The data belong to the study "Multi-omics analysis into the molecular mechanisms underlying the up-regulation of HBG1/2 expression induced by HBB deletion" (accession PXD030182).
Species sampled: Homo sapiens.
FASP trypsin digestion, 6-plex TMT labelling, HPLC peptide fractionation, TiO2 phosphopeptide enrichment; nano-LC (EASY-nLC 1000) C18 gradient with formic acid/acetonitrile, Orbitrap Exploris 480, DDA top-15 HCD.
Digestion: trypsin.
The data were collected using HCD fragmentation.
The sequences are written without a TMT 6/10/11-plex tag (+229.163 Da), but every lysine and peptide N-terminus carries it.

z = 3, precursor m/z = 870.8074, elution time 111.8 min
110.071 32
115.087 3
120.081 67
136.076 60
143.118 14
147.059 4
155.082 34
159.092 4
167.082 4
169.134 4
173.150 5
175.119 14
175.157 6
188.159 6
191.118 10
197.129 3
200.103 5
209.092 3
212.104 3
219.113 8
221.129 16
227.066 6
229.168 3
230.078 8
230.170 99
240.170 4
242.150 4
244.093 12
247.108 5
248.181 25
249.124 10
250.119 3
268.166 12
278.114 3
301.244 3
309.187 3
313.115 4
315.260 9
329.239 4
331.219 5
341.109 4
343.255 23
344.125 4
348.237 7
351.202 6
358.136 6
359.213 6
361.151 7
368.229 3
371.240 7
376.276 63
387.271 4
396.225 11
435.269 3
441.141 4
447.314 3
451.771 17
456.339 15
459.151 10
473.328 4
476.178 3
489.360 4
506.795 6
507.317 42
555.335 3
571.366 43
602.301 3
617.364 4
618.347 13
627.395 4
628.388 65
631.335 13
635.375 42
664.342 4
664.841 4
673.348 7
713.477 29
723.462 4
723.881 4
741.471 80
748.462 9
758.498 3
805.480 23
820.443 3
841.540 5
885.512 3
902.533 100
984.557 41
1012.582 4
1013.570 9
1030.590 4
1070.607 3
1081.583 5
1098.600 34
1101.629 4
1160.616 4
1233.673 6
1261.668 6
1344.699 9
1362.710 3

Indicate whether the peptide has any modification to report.
None to report.

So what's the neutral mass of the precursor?
2609.400 Da, found by subtracting 1.00728 from the m/z and multiplying the difference by 3.

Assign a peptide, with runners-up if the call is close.
LLDGIQDNYTFAQPGIQMK
Est. probability: 99%

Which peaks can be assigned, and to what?
y6 at 902.533; cleaved tag at 230.170; b5 at 741.471; imm. F at 120.081; b4 at 628.388; y1 at 376.276; imm. Y at 136.076; b3 at 571.366; y3 at 635.375; y2 at 507.317; b7 at 984.557; PG internal at 155.082; b8 at 1098.600; a5 at 713.477; b1 at 343.255; y5 at 805.480; y6^2+ at 451.771; TF-CO internal at 221.129; b2 at 456.339; y3-NH3 at 618.347; QD internal at 244.093; PGI internal at 268.166; QPGI internal at 396.225; TF internal at 249.124; FA-CO internal at 191.118; y7-NH3 at 1013.570; a1 at 315.260; y4 at 748.462; b10-H2O at 1344.699; DN internal at 230.078; FA internal at 219.113; b9 at 1261.668; QDN internal at 358.136; a9 at 1233.673; b8-NH3 at 1081.583; AQ internal at 200.103; IQ internal at 242.150; b5-H2O at 723.462; y3-H2O at 617.364; y8 at 1101.629; y7 at 1030.590; b10 at 1362.710; a8 at 1070.607; NY internal at 278.114; NY-CO internal at 250.119; y6-NH3 at 885.512

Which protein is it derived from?
TBC1 domain family member 22A (TBC1D22A, Q8WUA7), residues 370 to 388.

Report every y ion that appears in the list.
y1, y2, y3, y4, y5, y6, y7 and y8.